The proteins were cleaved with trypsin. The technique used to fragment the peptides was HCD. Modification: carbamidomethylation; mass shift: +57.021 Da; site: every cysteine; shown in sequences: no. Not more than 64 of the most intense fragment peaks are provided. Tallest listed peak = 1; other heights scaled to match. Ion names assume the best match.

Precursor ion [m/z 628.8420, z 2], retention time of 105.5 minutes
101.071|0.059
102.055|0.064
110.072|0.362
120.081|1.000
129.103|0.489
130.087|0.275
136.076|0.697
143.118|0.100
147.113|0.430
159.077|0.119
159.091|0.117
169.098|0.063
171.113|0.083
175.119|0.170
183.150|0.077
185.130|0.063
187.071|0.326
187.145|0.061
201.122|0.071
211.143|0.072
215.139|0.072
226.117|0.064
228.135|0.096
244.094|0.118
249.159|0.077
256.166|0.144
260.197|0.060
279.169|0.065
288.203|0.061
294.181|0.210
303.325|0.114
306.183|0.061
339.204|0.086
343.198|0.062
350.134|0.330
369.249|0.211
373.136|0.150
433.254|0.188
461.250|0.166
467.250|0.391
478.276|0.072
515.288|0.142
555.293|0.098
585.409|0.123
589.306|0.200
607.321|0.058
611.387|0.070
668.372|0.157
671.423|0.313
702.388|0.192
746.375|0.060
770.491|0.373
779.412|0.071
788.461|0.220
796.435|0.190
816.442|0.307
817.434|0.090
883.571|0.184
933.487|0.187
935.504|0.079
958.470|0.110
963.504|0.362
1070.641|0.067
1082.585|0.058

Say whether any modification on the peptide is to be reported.
Yes. Modification(s): cyclisation to pyroglutamate on the N-terminus.

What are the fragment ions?
120.081 (immonium F), 129.103 (y1-H2O+), 147.113 (y1+), 467.250 (y7++), 110.072 (immonium H), 963.504 (b8+), 816.442 (b7+), 130.087 (y1-NH3+), 294.181 (y2+), 589.306 (b5+), 702.388 (b6+), 796.435 (y6+), 433.254 (a4+), 933.487 (y7+), 461.250 (b4+), 668.372 (y5+), 555.293 (y4+), 228.135 (internal LN), 935.504 (a8+), 478.276 (internal LVHQ), 779.412 (y6-NH3+), 306.183 (b3-H2O+), 101.071 (immonium Q)

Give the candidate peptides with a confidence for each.
1) [-17.0265]-QLVHQLNFFK | high